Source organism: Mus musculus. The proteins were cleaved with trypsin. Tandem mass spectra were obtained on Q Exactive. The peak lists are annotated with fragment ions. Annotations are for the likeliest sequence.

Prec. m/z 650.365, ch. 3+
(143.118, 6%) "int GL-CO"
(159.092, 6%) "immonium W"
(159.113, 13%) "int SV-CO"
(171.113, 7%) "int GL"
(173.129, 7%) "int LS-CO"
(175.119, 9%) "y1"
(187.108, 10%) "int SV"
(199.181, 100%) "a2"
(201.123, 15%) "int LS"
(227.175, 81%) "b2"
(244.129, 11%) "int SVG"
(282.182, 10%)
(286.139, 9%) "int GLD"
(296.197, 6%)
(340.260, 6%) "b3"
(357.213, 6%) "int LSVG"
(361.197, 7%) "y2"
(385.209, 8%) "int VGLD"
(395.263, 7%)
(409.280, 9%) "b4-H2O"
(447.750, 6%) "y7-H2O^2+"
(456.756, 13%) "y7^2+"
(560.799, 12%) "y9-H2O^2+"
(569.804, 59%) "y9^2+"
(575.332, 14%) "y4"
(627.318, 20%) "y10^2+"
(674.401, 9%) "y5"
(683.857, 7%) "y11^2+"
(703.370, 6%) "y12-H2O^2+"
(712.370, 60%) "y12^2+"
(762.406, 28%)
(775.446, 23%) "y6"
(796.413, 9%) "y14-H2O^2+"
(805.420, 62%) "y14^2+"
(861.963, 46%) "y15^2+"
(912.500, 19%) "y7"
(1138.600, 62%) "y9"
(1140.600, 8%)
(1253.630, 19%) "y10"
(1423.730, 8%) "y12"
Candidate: LLLSVGLDPEHTVTIWR
How sure: 99%
Mods: none
Elemental formula: C90H145N23O25
Backbone bonds with an ion: 12 of 16
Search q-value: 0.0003
Source protein: Echinoderm microtubule-associated protein-like 5 (Eml5, Q8BQM8)
Protein's organism: Mus musculus
Measured neutral mass: 1948.073 Da
Stretches of unproven order: S4-V5, P9-E10, T14-I15